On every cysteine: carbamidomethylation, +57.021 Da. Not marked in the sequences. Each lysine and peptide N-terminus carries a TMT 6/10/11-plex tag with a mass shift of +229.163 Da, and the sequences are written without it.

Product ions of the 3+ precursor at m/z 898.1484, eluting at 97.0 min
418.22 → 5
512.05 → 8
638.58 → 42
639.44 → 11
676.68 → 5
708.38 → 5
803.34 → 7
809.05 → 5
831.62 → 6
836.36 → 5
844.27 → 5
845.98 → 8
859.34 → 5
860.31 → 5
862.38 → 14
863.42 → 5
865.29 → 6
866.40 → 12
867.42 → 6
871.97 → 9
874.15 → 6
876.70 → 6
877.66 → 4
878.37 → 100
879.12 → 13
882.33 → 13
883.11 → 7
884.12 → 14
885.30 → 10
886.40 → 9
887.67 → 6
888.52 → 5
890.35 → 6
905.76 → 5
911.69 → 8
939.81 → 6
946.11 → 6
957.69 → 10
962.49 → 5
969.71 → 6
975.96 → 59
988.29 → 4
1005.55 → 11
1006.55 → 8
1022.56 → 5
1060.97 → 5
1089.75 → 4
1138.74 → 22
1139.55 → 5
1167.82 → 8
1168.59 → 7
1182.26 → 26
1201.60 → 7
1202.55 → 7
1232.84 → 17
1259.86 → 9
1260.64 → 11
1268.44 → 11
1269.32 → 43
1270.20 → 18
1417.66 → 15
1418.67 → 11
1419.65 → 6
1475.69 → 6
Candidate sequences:
  TSPCQSPTISEGPVPSLPIRPSR [90%]
PTMs: only the fixed ones
Precursor error: +0.6 ppm
Share of listed intensity explained: 31%
Bonds covered: 8 of 22
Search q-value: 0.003
Protein's organism: Homo sapiens
Residues whose order the peaks leave open: T1-S2, P3-Q5, P7-I9, S10-E11, G12-V14, P15-R20, P21-S22
Peak assignments: b_17-H2O(2+) at 975.96; y_12(2+) at 638.58; b_11 at 1417.66; a_6 at 862.38; b_11 M+1 at 1418.67; a_10 at 1260.64; y_9-NH3 at 1005.55; b_22(2+) at 1259.86; y_9(2+) at 512.05; y_9-NH3 M+1 at 1006.55; b_20(2+) at 1167.82; b_5 at 803.34; b_9 at 1201.60; b_6 at 890.35; y_6-NH3 at 708.38; b_2 at 418.22; y_9 at 1022.56

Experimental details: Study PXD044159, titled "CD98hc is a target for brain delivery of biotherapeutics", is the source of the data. Biological source: Homo sapiens. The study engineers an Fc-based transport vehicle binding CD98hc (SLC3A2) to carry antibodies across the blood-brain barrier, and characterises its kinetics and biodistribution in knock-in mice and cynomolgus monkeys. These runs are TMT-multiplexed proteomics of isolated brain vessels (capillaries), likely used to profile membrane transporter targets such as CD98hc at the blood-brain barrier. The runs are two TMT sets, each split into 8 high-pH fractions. Brain capillaries lysed in DDM buffer, sonicated, reduced/alkylated, TCA-precipitated, LysC/trypsin digested, TMT 10-plex labelled, pooled, high-pH reversed-phase fractionated into 8 fractions; LC-MS2/MS3 on Orbitrap Fusion. Enzymatic digestion was performed using trypsin. Fragment spectra were generated by CID and measured on Orbitrap Fusion. Fragment tolerance: 0.5 m/z.